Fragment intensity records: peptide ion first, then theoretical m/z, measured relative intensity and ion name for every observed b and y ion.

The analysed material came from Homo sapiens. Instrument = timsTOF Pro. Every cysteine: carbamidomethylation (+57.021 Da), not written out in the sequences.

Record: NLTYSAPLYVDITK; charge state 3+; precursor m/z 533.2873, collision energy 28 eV
248.160 | 11 y2
329.182 | 48 b3
361.245 | 51 y3
369.705 | 56 y6 2+
474.774 | 50 y8 2+
476.271 | 58 y4
492.245 | 24 b4
575.340 | 100 y5
650.314 | 43 b6
738.403 | 84 y6
747.367 | 19 b7
851.487 | 32 y7
948.540 | 39 y8
1019.577 | 29 y9
1023.515 | 37 b9
1106.609 | 29 y10

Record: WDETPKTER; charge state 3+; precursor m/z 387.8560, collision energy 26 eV
304.162 | 73 y2
315.682 | 72 y5 2+
366.206 | 82 y6 2+
405.209 | 95 y3
430.727 | 65 y7 2+
488.241 | 69 y8 2+
533.304 | 100 y4
630.357 | 63 y5
731.405 | 53 y6

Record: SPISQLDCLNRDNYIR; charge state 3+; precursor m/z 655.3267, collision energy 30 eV
298.176 | 32 b3
612.301 | 42 y9 2+
680.336 | 33 y5
726.357 | 53 y11 2+
741.378 | 38 b7
790.386 | 69 y12 2+
833.902 | 100 y13 2+
890.444 | 27 y14 2+

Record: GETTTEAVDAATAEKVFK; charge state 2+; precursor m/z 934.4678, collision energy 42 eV
294.181 | 57 y2
389.167 | 100 b4
490.214 | 23 b5
521.345 | 38 y4
619.257 | 46 b6
690.294 | 74 b7
721.424 | 27 y6
789.362 | 46 b8
822.472 | 34 y7
893.509 | 21 y8
904.389 | 27 b9
964.546 | 5 y9
1046.464 | 32 b11
1079.573 | 39 y10
1178.642 | 43 y11
1218.548 | 10 b13
1249.679 | 16 y12

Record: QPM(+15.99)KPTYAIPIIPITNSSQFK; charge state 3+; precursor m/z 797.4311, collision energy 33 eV
294.181 | 21 y2
467.229 | 50 b8 2+
509.272 | 47 y4
511.269 | 100 y9 2+
523.771 | 44 b9 2+
567.811 | 54 y10 2+
572.297 | 48 b10 2+
596.304 | 27 y5
628.839 | 82 b11 2+
672.880 | 48 y12 2+
685.381 | 82 b12 2+
710.347 | 55 y6
811.394 | 22 y7
840.973 | 40 b15 2+
924.479 | 22 y8
933.450 | 28 b8
1021.531 | 35 y9
1046.534 | 10 b9
1131.614 | 34 y20 2+
1134.615 | 27 y10
1256.671 | 16 b11
1344.752 | 32 y12
1369.755 | 33 b12